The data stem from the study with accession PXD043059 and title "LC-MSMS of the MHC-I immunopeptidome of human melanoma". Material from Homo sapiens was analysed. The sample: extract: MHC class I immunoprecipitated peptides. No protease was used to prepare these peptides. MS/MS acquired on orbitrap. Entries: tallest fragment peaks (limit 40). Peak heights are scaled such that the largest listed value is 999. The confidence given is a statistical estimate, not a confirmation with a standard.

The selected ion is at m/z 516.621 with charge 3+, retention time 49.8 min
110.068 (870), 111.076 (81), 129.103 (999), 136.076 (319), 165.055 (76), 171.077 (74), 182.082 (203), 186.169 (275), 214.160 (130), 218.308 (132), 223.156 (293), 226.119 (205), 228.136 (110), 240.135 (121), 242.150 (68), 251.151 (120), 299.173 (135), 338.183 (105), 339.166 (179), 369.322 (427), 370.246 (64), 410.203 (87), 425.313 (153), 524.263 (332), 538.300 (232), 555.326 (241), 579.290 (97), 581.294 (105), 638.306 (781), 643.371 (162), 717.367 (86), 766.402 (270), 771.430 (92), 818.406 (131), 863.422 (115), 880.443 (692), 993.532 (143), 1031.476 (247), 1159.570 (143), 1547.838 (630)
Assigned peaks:
- imm(Y), 136.076
- y1, 182.082
- b2-NH3, 240.135
- internal LNA, 299.173
- y2, 338.183
- b3, 370.246
- y3, 524.263
- b5-NH3, 538.300
- b5, 555.326
- y9-NH3(2+), 581.294
- y4, 638.306
- y5, 766.402
- y6-NH3, 863.422
- y6, 880.443
- y7, 993.532
- precursor, 1547.838
Proposed peptide: KQLNALNKNWRY (confidence 99%)
Modifications: none; Formula: C70H110N22O18; Intensity explained: 46%; Cleavages seen: 8 of 11; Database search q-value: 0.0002; Source protein: Aldo-keto reductase family 1 member A1 (AKR1A1, P14550); Residues the ladder does not order: K1-L3, N4-A5